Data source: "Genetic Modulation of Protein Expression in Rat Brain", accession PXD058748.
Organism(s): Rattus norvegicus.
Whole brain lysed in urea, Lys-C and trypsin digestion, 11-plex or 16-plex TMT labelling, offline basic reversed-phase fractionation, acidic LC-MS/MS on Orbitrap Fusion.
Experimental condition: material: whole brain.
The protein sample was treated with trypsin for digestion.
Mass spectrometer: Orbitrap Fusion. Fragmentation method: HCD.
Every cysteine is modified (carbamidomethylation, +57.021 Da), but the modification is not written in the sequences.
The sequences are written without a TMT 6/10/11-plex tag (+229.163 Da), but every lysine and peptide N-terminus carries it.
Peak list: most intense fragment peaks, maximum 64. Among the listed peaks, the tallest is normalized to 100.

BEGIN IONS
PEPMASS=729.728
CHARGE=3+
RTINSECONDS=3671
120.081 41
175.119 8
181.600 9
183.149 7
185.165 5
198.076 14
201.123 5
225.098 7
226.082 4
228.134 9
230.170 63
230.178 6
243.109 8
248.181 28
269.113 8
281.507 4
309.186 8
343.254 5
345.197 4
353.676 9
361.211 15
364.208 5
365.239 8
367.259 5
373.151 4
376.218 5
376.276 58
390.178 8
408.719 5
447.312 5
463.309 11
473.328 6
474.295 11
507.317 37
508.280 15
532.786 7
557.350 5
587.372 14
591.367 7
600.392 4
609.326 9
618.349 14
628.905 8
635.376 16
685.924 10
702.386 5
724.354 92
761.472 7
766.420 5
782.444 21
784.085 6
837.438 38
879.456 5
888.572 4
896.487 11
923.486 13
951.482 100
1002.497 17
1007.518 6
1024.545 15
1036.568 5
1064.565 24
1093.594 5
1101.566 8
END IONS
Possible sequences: {"MFTDLNLVQNFQMK": "99%"}
Calculated monoisotopic mass: 2186.1634 Da | Share of listed intensity explained: 67% | Bond coverage: 13 of 13 | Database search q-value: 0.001 | Precursor neutral mass: 2186.162 Da | Residues whose order the peaks leave open: none
Annotated peaks: 376.28 y1 | 507.32 y2 | 635.38 y3 | 782.44 y4 | 896.49 y5 | 1024.55 y6 | 361.21 b1 | 508.28 b2 | 609.33 b3 | 724.35 b4 | 837.44 b5 | 951.48 b6 | 1064.57 b7 | 618.35 y3-NH3 | 879.46 y5-NH3 | 1007.52 y6-NH3 | 923.49 a6 | 1036.57 a7 | 228.13 int(LN) | 243.11 int(QN) | 390.18 int(QNF) | 120.08 imm F | 230.17 tag ion
Likely also present: IMPMNADVIVLGLQSK (3+, m/z 729.76): 463.31 y2 | 474.30 b2 | 591.37 y3 | 702.39 b4 | 761.47 y5 | 1002.50 b7 | 1101.57 b8